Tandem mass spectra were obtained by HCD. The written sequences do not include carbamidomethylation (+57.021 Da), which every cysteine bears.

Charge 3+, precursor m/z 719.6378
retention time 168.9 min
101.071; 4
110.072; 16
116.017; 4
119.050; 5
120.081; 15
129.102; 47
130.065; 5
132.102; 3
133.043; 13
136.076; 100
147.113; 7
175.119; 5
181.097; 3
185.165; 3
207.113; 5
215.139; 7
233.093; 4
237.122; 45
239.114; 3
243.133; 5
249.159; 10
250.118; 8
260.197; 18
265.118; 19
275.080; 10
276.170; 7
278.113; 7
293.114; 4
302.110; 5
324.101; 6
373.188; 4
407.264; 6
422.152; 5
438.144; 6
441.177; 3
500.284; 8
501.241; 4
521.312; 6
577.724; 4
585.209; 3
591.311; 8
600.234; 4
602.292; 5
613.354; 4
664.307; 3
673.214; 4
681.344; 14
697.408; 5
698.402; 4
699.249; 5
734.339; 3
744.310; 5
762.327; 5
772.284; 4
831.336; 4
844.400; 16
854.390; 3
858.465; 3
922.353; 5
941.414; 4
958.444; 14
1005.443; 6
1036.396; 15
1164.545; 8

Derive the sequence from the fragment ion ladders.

The precursor at m/z 719.6378, charge 3+, has a neutral mass of 2155.892 Da.

The y series goes from the C-terminus, and its starting value is water plus a proton (19.018):
y1 132.102: +113.084 = L/I
y2 260.197: +128.095 = K
y3 407.264: +147.067 = F
y4 521.312: +114.048 = N
y5 681.344: +160.032 = C(+57.02)
y6 844.400: +163.056 = Y
y7 958.444: +114.044 = N
Subtracting the last y ion from MH+: 1198.45 = a gap, not read here

We read the b series from the N-terminus, starting from a proton (1.007):
b2 265.118: +264.111 = a gap that may be T + Y (this step gives no order)
b4 501.241: +236.123 = a gap that may be H + V (this step gives no order)
b5 602.292: +101.051 = T
b6 762.327: +160.035 = C(+57.02)
b7 922.353: +160.026 = C(+57.02)
b8 1036.396: +114.043 = N

Between the cleavages of b 1036.396 and y 958.444, by the precursor mass: 163.07 = Y

These singly charged ions give only part of the sequence: [264.111][236.123]TCCNYNYCNFKL. Each L may be isoleucine.

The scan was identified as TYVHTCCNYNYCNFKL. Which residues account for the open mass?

- TY: calculated 264.111, observed 264.111
- VH: calculated 236.127, observed 236.123
The whole peptide comes to 2155.891 Da, against 2155.892 measured.

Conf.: almost certain
Ion assignments: 132.10: y1, 260.20: y2, 407.26: y3, 521.31: y4, 681.34: y5, 844.40: y6, 958.44: y7, 265.12: b2, 501.24: b4, 602.29: b5, 762.33: b6, 922.35: b7, 1036.40: b8, 600.23: b9^2, 664.31: y5-NH3, 941.41: y7-NH3, 744.31: b6-H2O, 237.12: a2, 239.11: internal HT, 250.12: internal NY-CO, 275.08: internal CN, 276.17: internal FK, 278.11: internal NY, 324.10: internal YC, 422.15: internal CNF, 438.14: internal CNY, 441.18: internal YNY, 585.21: internal YCNF, 110.07: immonium H, 120.08: immonium F, 133.04: immonium C(cam), 136.08: immonium Y